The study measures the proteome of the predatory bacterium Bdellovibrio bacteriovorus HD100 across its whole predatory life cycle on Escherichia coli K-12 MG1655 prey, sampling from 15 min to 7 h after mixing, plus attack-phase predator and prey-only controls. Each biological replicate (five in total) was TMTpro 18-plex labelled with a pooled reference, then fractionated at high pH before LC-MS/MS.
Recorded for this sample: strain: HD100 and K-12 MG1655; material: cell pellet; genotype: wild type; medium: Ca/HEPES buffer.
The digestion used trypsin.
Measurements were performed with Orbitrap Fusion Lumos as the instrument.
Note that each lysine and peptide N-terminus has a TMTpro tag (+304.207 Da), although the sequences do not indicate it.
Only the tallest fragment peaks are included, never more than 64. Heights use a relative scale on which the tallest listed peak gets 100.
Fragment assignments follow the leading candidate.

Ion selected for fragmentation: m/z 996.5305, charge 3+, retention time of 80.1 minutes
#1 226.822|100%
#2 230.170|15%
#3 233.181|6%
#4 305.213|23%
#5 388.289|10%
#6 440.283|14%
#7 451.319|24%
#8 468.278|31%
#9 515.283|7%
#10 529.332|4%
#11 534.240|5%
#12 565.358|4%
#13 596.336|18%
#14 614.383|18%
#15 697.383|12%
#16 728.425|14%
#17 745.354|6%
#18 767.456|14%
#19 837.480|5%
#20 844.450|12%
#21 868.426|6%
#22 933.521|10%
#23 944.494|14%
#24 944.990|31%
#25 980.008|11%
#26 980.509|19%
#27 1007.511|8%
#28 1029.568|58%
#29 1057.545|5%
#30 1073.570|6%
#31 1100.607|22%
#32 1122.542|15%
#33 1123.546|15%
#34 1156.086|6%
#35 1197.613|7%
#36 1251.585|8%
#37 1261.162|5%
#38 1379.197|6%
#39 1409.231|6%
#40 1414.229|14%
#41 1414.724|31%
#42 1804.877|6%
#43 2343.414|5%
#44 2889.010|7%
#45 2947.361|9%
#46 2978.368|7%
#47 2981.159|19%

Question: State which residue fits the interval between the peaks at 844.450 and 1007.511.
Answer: Spacing 163.061 -> tyrosine (Y), residue mass 163.063.

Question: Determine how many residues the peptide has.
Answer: The peptide is 17 residues long.

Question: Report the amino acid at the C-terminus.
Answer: It is lysine (K).

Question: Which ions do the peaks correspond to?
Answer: 305.213 is tag ion, 440.283 is a1, 451.319 is y1, 468.278 is b1, 515.283 is y6++, 596.336 is b2, 614.383 is y2, 697.383 is b3, 728.425 is y3, 844.450 is b4, 933.521 is y11++, 944.494 is b10++, 980.008 is b11++, 980.509 is b11++ isotope, 1007.511 is b5, 1029.568 is y6, 1100.607 is y7, 1122.542 is b6, 1123.546 is b6 isotope, 1251.585 is b7

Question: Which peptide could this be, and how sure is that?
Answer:
* YQTFYDEGFKAPGFNYK (very high, 99%)

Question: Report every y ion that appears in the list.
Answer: y1, y2, y3, y6, y7 and y11.

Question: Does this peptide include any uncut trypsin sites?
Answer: Cleavage was missed after K10, for a total of 1.

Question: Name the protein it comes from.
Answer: Uncharacterized conserved (Bd1075, Q6MNZ7), residues 221 to 237.